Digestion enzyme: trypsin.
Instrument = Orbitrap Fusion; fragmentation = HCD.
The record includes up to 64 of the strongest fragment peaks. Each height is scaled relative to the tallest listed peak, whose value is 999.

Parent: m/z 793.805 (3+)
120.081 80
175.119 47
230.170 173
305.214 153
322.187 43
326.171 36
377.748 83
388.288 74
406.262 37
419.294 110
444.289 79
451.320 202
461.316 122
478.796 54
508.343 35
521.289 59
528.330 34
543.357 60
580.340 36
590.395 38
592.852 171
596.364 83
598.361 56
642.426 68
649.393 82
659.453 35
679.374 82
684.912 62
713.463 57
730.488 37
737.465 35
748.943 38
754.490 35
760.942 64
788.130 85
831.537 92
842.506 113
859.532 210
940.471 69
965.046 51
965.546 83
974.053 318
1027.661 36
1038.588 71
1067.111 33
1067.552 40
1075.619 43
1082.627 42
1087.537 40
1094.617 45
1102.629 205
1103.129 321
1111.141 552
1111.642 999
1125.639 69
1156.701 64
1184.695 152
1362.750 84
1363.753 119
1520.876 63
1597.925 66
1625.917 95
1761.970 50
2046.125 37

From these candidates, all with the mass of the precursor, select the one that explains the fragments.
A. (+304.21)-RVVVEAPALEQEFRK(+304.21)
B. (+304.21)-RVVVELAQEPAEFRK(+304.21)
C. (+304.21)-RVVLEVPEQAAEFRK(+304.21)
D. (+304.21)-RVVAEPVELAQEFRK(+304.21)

The answer is D. Ion matches (b and y): 11 for A, 9 for B, 8 for C and 20 for D.

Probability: 0.99
Peak assignments:
immonium F: 120.081
cleaved tag: 305.214
internal EPV: 326.171
y3²⁺: 377.748
y1: 451.320
b1: 461.316
b6²⁺: 478.796
b7²⁺: 528.330
b2-NH3: 543.357
y2-NH3: 590.395
b8²⁺: 592.852
y7²⁺: 598.361
b3-NH3: 642.426
b9²⁺: 649.393
b3: 659.453
b10²⁺: 684.912
b4-NH3: 713.463
b4: 730.488
y3-NH3: 737.465
b11²⁺: 748.943
y3: 754.490
y10²⁺: 760.942
precursor-NH3³⁺: 788.130
a5: 831.537
b5-NH3: 842.506
b5: 859.532
b14²⁺: 965.046
b14²⁺ iso1: 965.546
y6: 1082.627
a8: 1156.701
b8: 1184.695
y10: 1520.876
a12: 1597.925
b12: 1625.917